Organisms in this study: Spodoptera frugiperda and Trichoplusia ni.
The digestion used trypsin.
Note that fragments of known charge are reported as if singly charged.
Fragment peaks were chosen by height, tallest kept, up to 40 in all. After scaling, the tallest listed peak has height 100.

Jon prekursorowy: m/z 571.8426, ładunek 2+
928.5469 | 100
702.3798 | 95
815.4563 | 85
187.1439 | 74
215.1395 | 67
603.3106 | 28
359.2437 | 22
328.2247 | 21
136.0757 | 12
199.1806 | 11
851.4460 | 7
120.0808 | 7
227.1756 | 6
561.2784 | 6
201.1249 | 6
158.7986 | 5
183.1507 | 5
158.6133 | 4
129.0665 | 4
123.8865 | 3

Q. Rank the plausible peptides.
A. TLLLVEDALR
P(correct): 0.99

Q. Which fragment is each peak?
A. 359.2437 y(3), 603.3106 y(5), 702.3798 y(6), 815.4563 y(7), 928.5469 y(8), 215.1395 b(2), 328.2247 b(3), 187.1439 a(2), 199.1806 internal LL-CO, 227.1756 internal LL

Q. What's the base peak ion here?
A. The peak at m/z 928.5469 is y(8): the last 8 residues (LLVEDALR), charge 1+.

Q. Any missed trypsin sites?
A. None were missed.

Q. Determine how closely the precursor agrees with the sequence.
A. The m/z calculates to 571.8426, so the error is 0.0 ppm.